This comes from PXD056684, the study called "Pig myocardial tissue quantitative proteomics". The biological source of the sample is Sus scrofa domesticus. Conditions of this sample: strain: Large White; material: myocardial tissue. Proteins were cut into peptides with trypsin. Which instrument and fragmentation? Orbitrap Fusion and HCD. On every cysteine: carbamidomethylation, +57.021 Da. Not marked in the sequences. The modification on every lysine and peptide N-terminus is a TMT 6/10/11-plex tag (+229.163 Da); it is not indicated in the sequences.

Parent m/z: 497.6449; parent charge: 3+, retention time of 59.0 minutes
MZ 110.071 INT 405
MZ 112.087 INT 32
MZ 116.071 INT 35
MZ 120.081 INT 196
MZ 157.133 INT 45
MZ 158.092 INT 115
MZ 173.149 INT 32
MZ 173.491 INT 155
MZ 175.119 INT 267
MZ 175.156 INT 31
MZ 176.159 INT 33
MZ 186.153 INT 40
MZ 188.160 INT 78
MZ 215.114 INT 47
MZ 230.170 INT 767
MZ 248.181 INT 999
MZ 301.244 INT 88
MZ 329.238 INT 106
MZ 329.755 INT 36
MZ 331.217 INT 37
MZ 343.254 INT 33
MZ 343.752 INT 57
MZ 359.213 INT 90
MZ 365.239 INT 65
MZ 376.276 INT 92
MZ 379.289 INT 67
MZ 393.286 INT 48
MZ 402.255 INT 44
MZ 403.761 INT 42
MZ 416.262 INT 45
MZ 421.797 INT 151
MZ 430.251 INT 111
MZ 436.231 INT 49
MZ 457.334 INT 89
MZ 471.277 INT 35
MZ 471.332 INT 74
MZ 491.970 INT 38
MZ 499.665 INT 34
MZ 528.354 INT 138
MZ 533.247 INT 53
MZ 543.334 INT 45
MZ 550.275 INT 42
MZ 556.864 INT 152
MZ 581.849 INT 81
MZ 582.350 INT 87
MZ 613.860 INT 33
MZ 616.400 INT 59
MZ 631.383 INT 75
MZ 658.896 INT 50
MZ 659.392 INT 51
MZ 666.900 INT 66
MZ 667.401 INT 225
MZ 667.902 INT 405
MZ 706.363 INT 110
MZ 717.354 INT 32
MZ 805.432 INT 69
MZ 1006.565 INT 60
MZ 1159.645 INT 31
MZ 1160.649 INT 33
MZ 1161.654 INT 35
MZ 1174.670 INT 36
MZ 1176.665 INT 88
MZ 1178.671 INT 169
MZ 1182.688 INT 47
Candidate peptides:
  VKVGVNGFGR (confidence 99%)
PTMs: only the fixed ones; Elemental formula: C62[13C]8H117N17[15N]2O16; Calculated monoisotopic mass: 1489.9135 Da; Precursor error: -0.4 ppm; Explained intensity: 40%; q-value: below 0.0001; Precursor neutral mass: 1489.913 Da; Residues the ladder does not order: F8-G9
Annotation: 112.087 (imm R-NH3) | 120.081 (imm F) | 158.092 (y1-NH3+) | 175.119 (y1+) | 215.114 (y2-NH3+) | 230.170 (intact tag) | 301.244 (a1+) | 329.238 (b1+) | 343.752 (b2++) | 393.286 (b3++) | 421.797 (b4++) | 436.231 (y4+) | 471.332 (b5++) | 491.970 (p-NH3+++) | 528.354 (b6++) | 533.247 (y5-NH3+) | 550.275 (y5+) | 556.864 (b7++) | 581.849 (y9++) | 582.350 (y9++ isotope) | 706.363 (y7+) | 805.432 (y8+)